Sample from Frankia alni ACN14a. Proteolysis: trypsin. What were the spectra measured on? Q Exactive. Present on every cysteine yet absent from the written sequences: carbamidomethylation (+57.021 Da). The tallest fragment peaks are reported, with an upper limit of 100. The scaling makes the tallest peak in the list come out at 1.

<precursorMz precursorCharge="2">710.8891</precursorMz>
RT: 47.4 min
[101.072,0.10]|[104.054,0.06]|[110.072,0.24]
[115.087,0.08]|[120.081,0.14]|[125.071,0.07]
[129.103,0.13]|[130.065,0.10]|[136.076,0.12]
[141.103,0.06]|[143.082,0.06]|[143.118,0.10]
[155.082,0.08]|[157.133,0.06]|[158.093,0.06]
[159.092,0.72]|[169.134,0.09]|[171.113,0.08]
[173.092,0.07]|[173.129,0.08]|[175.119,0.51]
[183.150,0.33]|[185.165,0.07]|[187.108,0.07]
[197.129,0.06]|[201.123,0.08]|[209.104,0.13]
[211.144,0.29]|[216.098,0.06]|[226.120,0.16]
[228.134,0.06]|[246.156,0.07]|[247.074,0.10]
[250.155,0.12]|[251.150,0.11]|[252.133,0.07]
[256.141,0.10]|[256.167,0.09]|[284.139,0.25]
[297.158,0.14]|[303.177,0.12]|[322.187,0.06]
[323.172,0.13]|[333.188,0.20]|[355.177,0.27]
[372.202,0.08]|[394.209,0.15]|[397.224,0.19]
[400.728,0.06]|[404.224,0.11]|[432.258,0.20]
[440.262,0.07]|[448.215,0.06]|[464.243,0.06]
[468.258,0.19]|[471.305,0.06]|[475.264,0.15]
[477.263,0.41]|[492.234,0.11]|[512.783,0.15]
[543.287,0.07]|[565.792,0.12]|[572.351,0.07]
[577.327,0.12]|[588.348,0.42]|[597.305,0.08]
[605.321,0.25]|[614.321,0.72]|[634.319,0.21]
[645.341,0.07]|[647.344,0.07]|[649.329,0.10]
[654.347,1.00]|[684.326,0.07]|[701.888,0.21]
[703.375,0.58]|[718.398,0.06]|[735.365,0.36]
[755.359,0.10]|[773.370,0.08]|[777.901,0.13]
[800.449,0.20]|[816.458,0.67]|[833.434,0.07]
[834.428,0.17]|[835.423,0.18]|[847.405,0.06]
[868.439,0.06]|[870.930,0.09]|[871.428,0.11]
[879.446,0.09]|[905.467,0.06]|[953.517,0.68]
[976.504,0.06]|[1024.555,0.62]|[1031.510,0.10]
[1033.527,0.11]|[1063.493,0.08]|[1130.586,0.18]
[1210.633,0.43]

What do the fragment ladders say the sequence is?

Neutral precursor mass: 1419.764 Da, from m/z 710.8891 at charge 2+.

The y-ion series, read from the C-terminus, with a start of 19.018 (water plus a proton):
y1 175.119: +156.101 = R
y2 246.156: +71.037 = A
y4 404.224: +158.068 = tentatively A + S, or G + T, order unknown
y5 475.264: +71.040 = A
y6 588.348: +113.084 = L/I
y7 703.375: +115.027 = D
y8 816.458: +113.083 = L/I
y9 953.517: +137.059 = H
y10 1024.555: +71.038 = A
y11 1210.633: +186.078 = W
MH+ exceeds the last y ion by 210.14, corresponding to tentatively L/I + P, order unknown

The b series is read from the N-terminus and starts from a proton (1.007):
b2 211.144: +210.137 = tentatively L/I + P, order unknown
b3 397.224: +186.080 = W
b4 468.258: +71.034 = A
b5 605.321: +137.063 = H
b6 718.398: +113.077 = L/I
b7 833.434: +115.036 = D

Putting the steps together: <210.137>WAHLDLA<158.068>AR. This is not a full sequence. L stands for leucine or isoleucine, which have the same mass.

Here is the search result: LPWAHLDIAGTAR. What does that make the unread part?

LP weighs 210.137, for the gap of 210.137.
GT weighs 158.069, for the gap of 158.068.
The peptide's calculated mass is 1419.762 Da.

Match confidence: 99%
Marked peaks:
110.07 → H immonium
155.08 → internal TA-H2O
158.09 → y1-NH3
159.09 → W immonium
173.09 → internal TA
175.12 → y1
183.15 → a2
209.10 → internal AH
211.14 → b2
246.16 → y2
251.15 → internal HL
284.14 → internal PW
322.19 → internal AHL
355.18 → internal PWA
397.22 → b3
404.22 → y4
468.26 → b4
475.26 → y5
477.26 → y9 2+
492.23 → internal PWAH
512.78 → y10 2+
577.33 → a5
588.35 → y6
597.31 → y11-NH3 2+
605.32 → b5
645.34 → y12-H2O 2+
654.35 → y12 2+
701.89 → prec-H2O 2+
703.38 → y7
718.40 → b6
816.46 → y8
833.43 → b7
953.52 → y9
1024.56 → y10
1210.63 → y11